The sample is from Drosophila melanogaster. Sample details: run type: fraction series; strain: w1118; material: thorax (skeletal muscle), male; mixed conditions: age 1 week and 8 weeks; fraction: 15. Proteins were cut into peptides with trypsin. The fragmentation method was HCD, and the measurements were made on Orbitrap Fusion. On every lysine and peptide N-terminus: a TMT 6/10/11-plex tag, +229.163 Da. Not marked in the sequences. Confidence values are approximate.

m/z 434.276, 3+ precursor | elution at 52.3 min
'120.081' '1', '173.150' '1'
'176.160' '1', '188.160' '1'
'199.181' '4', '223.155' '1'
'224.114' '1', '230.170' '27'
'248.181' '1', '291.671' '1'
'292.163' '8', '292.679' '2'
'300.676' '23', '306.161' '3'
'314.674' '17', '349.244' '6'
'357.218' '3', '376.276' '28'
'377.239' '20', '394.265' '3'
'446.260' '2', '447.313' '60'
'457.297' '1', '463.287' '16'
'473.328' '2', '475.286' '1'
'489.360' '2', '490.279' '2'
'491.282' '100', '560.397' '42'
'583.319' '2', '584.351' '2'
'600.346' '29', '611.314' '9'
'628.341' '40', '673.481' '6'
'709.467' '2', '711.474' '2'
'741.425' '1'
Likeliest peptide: FNHLIAK, probability 99%
Mods: only the fixed ones; Molecular formula: C56[13C]8H103N13[15N]2O13; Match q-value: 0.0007; Measured neutral mass: 1299.806 Da; Stretches of unproven order: none
Marked peaks: 376.276 y(1), 447.313 y(2), 560.397 y(3), 673.481 y(4), 377.239 b(1), 491.282 b(2), 628.341 b(3), 314.674 b(3) 2+, 741.425 b(4), 611.314 b(3)-NH3, 306.161 b(3)-NH3 2+, 349.244 a(1), 463.287 a(2), 600.346 a(3), 120.081 Imm-F, 230.170 tag ion